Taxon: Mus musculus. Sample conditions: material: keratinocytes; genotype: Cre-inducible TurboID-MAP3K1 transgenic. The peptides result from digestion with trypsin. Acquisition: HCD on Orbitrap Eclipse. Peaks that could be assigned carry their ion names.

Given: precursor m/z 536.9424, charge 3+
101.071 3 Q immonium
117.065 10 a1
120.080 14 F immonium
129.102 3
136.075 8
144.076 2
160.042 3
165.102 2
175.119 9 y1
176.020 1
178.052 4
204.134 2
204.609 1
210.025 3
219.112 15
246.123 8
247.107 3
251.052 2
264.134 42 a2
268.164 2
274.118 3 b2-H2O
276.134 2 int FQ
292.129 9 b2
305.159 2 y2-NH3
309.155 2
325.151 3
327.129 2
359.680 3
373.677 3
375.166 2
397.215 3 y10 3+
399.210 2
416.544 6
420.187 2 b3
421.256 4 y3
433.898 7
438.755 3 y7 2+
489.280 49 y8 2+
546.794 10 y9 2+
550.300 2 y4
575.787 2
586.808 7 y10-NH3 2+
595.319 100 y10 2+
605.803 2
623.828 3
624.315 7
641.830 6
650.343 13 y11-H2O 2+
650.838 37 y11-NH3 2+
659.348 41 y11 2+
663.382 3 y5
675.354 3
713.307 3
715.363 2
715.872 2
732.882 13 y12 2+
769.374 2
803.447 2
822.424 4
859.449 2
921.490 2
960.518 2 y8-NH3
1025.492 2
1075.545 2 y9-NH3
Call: [+57.0215]-SFQPDTGRIEVFR (85%)
Modified residues: carbamidomethylation on the N-terminus; Mass error: -0.1 ppm; Bond coverage: 10 of 12; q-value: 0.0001; Observed mass: 1607.805 Da; Order not shown by the fragments: G7-R8, V11-F12